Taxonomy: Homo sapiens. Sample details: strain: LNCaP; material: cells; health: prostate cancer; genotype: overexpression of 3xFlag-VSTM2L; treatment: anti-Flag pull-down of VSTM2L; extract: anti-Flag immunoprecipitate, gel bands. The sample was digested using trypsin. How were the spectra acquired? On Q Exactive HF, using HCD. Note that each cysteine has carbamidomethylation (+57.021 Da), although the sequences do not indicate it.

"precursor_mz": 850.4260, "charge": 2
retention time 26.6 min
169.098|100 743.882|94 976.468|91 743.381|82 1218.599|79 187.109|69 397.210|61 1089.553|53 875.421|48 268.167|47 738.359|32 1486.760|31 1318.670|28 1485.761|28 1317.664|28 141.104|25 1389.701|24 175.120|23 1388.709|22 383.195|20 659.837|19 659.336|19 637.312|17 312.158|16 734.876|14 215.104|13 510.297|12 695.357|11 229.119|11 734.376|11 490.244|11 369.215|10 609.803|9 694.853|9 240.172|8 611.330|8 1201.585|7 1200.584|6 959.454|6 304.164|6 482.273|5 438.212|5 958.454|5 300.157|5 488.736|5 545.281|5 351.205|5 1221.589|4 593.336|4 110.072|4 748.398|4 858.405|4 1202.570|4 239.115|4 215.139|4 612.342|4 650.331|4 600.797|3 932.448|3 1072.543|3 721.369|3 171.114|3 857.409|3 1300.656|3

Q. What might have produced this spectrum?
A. DVPAVEITHTFWER (99%)

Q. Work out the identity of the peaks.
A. 169.098 int. PA; 743.882 y12²⁺ iso1; 976.468 y7; 743.381 y12²⁺; 1218.599 y9; 187.109 a2; 397.210 int. PAVE; 1089.553 y8; 875.421 y6; 268.167 int. VPA; 738.359 y5; 1486.760 y12 iso1; 1318.670 y10 iso1; 1485.761 y12; 1317.664 y10; 141.104 int. PA-CO; 1389.701 y11 iso1; 175.120 y1; 1388.709 y11; 383.195 b4; 659.837 y10²⁺ iso1; 659.336 y10²⁺; 637.312 y4; 312.158 b3; 734.876 y12-NH3²⁺; 215.104 b2; 510.297 int. PAVEI; 695.357 y11²⁺ iso1; 229.119 int. VE; 734.376 y12-H2O²⁺; 490.244 y3; 609.803 y9²⁺; 694.853 y11²⁺; 1201.585 y9-H2O iso1; 1200.584 y9-H2O; 304.164 y2; 958.454 y7-H2O; 300.157 int. AVE; 488.736 y7²⁺; 545.281 y8²⁺; 110.072 immonium H; 239.115 int. TH; 215.139 int. IT; 650.331 y10-H2O²⁺; 600.797 y9-H2O²⁺; 171.114 int. AV; 857.409 y6-H2O

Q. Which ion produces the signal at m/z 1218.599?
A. The signal at m/z 1218.599 is annotated y9: the last 9 residues (EITHTFWER), charge 1+.

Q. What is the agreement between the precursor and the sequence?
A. A theoretical m/z of 850.4256 puts the error at +0.5 ppm.

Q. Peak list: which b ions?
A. b2, b3 and b4.